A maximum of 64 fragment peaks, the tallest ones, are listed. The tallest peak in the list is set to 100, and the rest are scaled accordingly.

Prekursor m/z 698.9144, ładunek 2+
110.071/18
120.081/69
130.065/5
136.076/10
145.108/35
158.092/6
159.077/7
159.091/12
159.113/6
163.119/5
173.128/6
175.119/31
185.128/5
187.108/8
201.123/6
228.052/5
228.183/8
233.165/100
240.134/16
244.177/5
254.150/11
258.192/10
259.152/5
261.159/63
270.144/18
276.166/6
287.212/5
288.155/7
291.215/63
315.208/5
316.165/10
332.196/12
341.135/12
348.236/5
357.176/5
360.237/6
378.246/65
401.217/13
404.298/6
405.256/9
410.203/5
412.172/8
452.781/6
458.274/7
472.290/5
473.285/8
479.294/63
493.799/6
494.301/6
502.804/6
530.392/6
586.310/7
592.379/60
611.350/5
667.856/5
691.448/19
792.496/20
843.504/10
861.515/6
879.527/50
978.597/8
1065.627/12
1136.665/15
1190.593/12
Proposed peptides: {"FLASVSTVLTSK(+144.10)": "50%", "FIASVSTVLTSK(+144.10)": "50%"}
The sequence fits with Ile and with Leu.
Measured neutral mass: 1395.814 Da
Peaks accounted for, assuming the first: {"233.17": "a2", "120.08": "immonium F", "378.25": "y2", "261.16": "b2", "291.22": "y1", "479.29": "y3", "592.38": "y4", "879.53": "y7", "145.11": "cleaved tag", "792.50": "y6", "691.45": "y5", "270.14": "int VST-H2O", "1136.67": "y10", "401.22": "b4-H2O", "332.20": "b3", "1065.63": "y9", "187.11": "int SV", "978.60": "y8", "159.08": "int AS", "288.16": "int VST", "159.11": "int SV-CO", "360.24": "y2-H2O", "861.52": "y7-H2O", "201.12": "int TV", "173.13": "int TV-CO", "185.13": "int LA"}

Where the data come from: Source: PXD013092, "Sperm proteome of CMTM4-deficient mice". The sample originates from Mus musculus. Conditions of this sample: material: sperm; itraq mix: Cmtm4 knockout and wild type. Cleavage enzyme: trypsin. The measurements were made on Q Exactive.